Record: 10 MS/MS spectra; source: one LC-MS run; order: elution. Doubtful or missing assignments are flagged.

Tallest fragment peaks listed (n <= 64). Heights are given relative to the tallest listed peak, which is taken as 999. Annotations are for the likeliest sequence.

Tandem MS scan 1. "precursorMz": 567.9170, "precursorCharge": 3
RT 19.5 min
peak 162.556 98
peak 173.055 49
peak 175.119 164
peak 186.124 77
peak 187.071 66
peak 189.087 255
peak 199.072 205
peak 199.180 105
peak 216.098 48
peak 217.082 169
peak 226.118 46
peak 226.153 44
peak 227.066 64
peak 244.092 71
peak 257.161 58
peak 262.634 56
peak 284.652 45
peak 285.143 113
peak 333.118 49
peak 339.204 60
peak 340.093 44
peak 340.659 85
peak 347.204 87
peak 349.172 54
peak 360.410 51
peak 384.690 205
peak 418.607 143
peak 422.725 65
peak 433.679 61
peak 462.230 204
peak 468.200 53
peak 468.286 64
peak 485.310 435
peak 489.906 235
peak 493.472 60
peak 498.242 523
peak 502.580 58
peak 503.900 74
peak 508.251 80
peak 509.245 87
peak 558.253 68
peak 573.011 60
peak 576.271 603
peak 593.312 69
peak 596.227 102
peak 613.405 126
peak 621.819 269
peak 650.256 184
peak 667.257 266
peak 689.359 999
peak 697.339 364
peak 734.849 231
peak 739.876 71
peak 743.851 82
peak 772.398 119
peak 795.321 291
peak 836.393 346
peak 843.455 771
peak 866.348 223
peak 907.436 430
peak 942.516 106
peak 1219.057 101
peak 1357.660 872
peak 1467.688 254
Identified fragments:
175.119  y1
189.087  DT-CO internal
199.072  DT-H2O internal
217.082  DT internal
285.143  b6-H3PO4++
347.204  y3
349.172  b7-H3PO4++
384.690  b8-H3PO4++
433.679  b8++
462.230  y4
498.242  b5-H3PO4
509.245  y9-H2O++
576.271  y5
596.227  b5
667.257  b6
689.359  y6
697.339  b7-H3PO4
772.398  y7-CH4SO
795.321  b7
836.393  y7
866.348  b8
907.436  y8
Match: RTGS(+79.97)NAQAM(+15.99)LNDTAR, more likely than not, 65%; alternatively RT(+79.97)GSNAQAM(+15.99)LNDTAR, less likely, 30%
The doubt is over which residue is modified.

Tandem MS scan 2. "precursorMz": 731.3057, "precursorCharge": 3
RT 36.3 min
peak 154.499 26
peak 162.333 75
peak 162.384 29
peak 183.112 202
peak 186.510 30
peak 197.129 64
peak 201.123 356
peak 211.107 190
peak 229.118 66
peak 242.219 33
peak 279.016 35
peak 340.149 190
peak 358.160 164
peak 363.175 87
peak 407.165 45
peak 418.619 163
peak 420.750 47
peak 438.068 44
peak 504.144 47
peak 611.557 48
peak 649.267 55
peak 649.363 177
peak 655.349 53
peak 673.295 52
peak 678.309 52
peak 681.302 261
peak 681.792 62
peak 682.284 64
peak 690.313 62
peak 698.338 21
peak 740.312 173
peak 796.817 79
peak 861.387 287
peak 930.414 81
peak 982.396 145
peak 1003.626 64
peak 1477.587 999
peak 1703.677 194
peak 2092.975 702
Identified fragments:
201.123  a2
211.107  b2-H2O
229.118  b2
340.149  b3-H2O
358.160  b3
363.175  PGHA internal
407.165  DPGH internal
690.313  y14-H3PO4++
796.817  y15++
861.387  y8
930.414  y9-H3PO4
982.396  y18++
1477.587  y14
Match: EVEIEDPGHASS(+79.97)PSGEENTK, more likely than not, 80%; alternatively EVEIEDPGHAS(+79.97)SPSGEENTK, less likely, 5%
The doubt is over which residue is modified.

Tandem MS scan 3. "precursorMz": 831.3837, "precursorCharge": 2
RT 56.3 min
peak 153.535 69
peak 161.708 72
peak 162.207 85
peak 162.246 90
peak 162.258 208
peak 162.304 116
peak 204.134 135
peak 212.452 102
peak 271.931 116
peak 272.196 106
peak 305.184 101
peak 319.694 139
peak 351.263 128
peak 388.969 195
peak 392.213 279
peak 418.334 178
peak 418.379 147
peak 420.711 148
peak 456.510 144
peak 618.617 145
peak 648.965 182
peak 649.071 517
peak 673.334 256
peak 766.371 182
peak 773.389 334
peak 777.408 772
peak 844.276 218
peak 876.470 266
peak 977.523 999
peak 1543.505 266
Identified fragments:
204.134  y2
305.184  y3
392.213  y4
777.408  y8
876.470  y9
977.523  y10
Match: LSTS(+79.97)SETVNTGLSTGK, about even, 40%; alternatively LS(+79.97)TSSETVNTGLSTGK, less likely, 20%; alternatively LST(+79.97)SSETVNTGLSTGK, less likely, 15%; alternatively LSTSS(+79.97)ETVNTGLSTGK, less likely, 15%
The doubt is over which residue is modified.

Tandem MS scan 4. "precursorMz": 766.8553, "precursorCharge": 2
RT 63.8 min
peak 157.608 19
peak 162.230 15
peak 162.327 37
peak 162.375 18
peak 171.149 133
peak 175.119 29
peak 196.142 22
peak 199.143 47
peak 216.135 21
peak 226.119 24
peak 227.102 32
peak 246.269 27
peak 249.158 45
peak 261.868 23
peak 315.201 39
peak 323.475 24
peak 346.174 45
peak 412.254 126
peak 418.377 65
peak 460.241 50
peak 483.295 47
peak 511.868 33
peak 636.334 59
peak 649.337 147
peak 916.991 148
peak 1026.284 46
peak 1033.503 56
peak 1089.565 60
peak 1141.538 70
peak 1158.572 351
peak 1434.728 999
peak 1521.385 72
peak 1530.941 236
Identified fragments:
249.158  a2
315.201  y3
346.174  b3-H3PO4
412.254  y4
483.295  y5
636.334  y12-H3PO4++
1089.565  y10
1158.572  y11-H3PO4
Match: YLS(+79.97)FTDKDAPPAK, highly likely, 95%
Molecular formula: C67H102N15O24P
Precursor error: +0.0 ppm

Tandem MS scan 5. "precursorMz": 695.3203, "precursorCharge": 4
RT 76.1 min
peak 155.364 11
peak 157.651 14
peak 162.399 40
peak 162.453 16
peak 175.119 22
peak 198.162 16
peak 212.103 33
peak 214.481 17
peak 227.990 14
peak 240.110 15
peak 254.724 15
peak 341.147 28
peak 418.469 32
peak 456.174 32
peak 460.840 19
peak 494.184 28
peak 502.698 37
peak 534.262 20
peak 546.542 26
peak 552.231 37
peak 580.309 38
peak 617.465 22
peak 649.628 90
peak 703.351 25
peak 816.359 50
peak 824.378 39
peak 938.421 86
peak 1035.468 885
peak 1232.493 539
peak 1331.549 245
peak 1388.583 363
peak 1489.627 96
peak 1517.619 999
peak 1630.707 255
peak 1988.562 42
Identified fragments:
212.103  PN internal
341.147  PNE internal
456.174  PNED internal
494.184  b8-H2O++
580.309  y5
824.378  y7
938.421  y8
1035.468  y9
1489.627  a13
1517.619  b13
1630.707  b14
Match: NDQEHHEDVEVGQLLPNEDGTFQK, highly likely, 90%
Molecular formula: C117H176N34O45
Precursor error: -0.3 ppm
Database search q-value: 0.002

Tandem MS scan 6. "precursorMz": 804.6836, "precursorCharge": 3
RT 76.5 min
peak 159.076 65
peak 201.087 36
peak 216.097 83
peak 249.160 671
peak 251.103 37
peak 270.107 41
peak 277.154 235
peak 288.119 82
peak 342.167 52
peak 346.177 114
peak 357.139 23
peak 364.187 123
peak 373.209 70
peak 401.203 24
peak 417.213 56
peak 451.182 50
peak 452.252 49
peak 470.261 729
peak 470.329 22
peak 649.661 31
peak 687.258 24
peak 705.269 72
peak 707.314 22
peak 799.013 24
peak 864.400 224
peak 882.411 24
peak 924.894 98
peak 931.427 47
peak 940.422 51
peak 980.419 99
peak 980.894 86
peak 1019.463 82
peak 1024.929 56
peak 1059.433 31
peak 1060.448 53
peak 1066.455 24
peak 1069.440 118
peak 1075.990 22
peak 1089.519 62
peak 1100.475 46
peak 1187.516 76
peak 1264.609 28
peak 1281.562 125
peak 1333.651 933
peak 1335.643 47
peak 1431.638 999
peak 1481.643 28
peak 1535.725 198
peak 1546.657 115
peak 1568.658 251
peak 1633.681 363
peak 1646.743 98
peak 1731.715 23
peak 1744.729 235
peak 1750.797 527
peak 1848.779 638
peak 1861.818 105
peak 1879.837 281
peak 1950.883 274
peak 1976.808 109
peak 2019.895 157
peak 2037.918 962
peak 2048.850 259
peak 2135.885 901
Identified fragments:
159.076  SA internal
201.087  AE internal
216.097  SQ internal
249.160  a2
251.103  YS internal
270.107  SAE-H2O internal
277.154  b2
288.119  SAE internal
346.177  b3-H2O
364.187  b3
373.209  y3
417.213  b4-H2O
451.182  YSAE internal
452.252  y4-H2O
470.261  y4
707.314  y12-H2O++
799.013  prec-NH3+++
924.894  y16++
940.422  y17-H3PO4++
980.419  y17-H2O++
980.894  y17-NH3++
1019.463  y19-H3PO4++
1024.929  y18++
1059.433  y19-H2O++
1060.448  b10-H2O
1089.519  y10-H3PO4
1100.475  y9
1187.516  y10
1333.651  y12-H3PO4
1431.638  y12
1535.725  y14-H3PO4
1546.657  y13
1633.681  y14
1744.729  y15-NH3
1750.797  y16-H3PO4
1848.779  y16
1879.837  y17-H3PO4
1950.883  y18-H3PO4
2037.918  y19-H3PO4
2048.850  y18
2135.885  y19
Match: LYSAESQSDPFSSGRYS(+79.97)PPEK, highly likely, 90%; alternatively LYSAESQSDPFSS(+79.97)GRYSPPEK, less likely, 5%
The doubt is over which residue is modified.
Molecular formula: C102H151N26O40P
Precursor error: -1.2 ppm
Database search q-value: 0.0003

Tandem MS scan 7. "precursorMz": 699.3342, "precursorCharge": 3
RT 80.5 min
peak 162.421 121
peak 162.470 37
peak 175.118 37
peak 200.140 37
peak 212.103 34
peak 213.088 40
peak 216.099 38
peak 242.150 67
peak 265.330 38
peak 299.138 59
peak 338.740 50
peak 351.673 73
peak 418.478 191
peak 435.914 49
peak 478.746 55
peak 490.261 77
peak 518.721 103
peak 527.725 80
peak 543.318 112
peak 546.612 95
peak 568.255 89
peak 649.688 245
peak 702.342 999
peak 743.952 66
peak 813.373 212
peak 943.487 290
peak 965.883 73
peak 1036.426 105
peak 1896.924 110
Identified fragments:
213.088  PD internal
216.099  QS internal
242.150  b2
351.673  y6++
490.261  y4
702.342  y6
813.373  y7-NH3
943.487  y8
1036.426  b9-H2O
Match: LQSTDLS(+79.97)QTVIQPDNQTK, less likely, 25%; alternatively LQS(+79.97)TDLSQTVIQPDNQTK, less likely, 20%; alternatively LQST(+79.97)DLSQTVIQPDNQTK, less likely, 10%
The doubt is over which residue is modified.

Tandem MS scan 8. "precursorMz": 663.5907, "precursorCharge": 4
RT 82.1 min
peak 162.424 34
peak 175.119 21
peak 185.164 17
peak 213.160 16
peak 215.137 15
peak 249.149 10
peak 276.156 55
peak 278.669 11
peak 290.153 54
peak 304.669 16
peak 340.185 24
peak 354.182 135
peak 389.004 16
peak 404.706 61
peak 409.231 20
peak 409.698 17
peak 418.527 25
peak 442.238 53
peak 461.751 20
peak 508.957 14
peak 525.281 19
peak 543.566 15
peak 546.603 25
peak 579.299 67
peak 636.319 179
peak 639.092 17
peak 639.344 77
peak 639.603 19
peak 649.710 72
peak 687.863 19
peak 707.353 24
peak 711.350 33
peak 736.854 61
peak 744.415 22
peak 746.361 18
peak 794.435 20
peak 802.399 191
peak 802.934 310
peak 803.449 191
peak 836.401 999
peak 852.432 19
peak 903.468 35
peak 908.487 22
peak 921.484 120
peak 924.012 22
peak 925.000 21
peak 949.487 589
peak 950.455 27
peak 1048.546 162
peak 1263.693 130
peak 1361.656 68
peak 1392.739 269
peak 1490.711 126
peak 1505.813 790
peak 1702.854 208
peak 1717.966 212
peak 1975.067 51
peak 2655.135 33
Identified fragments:
175.119  y1
185.164  IV-CO internal
213.160  IV internal
215.137  TL internal
290.153  b5++
354.182  b7++
409.231  y3
409.698  b8-H2O++
442.238  b4
525.281  y10-H3PO4++
579.299  b5
636.319  b6
639.092  prec-H3PO4++++
687.863  b13-NH3++
707.353  b7
711.350  y7
736.854  y13-H2O++
802.399  y14++
802.934  y15-H3PO4++
836.401  b8
908.487  y16++
921.484  a9
924.012  y17-H3PO4++
949.487  b9
1048.546  b10
1263.693  y12-H3PO4
1361.656  y12
1392.739  y13-H3PO4
1490.711  y13
1505.813  y14-H3PO4
1702.854  y15
1717.966  y16-H3PO4
1975.067  y19-H3PO4
Match: ARVDHGAEIVIETLRLS(+79.97)GGTSPHR, more likely than not, 80%; alternatively ARVDHGAEIVIET(+79.97)LRLSGGTSPHR, less likely, 10%; alternatively ARVDHGAEIVIETLRLSGGTS(+79.97)PHR, less likely, 10%
The doubt is over which residue is modified.

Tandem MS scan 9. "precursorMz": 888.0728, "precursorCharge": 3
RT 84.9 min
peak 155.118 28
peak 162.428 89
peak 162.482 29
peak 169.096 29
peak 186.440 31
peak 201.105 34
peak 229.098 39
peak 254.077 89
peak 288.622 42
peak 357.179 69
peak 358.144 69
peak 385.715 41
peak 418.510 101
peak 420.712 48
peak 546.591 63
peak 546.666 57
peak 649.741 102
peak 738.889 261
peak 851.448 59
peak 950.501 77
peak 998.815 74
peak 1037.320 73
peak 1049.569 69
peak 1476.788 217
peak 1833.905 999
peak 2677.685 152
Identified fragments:
169.096  AP internal
201.105  PM-CO internal
229.098  PM internal
358.144  PME internal
738.889  y14++
950.501  y9
1049.569  y10
1476.788  y14
1833.905  y17
Match: DSSIS(+79.97)STAPMEPQTTVVHNPADGIK, less likely, 15%; alternatively DSS(+79.97)ISSTAPMEPQTTVVHNPADGIK, less likely, 15%; alternatively DS(+79.97)SISSTAPMEPQTTVVHNPADGIK, less likely, 15%; alternatively DSSISS(+79.97)TAPMEPQTTVVHNPADGIK, less likely, 15%
The doubt is over which residue is modified.

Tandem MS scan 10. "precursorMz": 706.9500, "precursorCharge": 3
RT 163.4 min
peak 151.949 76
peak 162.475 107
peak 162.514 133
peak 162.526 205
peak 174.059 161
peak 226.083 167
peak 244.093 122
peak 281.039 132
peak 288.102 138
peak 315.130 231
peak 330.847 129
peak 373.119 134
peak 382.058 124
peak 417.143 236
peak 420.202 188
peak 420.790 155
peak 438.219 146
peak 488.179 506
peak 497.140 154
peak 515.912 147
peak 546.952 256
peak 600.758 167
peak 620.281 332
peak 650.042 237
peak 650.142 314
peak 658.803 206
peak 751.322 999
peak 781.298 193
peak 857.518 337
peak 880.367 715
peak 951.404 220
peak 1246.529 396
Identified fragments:
174.059  b1
226.083  NE-H2O internal
244.093  NE internal
288.102  b2
315.130  NEA internal
417.143  b3
420.202  y3
488.179  b4
620.281  y5
751.322  y6
880.367  y7
951.404  y8
Match: (+42.01)-MNEAAFPS(+79.97)PTAEMAEMNR, highly likely, 95%
Molecular formula: C84H132N23O33PS3
Precursor error: +1.1 ppm
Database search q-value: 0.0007

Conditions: Source species: Carassius carassius. Sample details: material: brain; extract: phosphopeptides (TiO2 enrichment). Cleavage enzyme: trypsin. For these measurements the instrument was Q Exactive.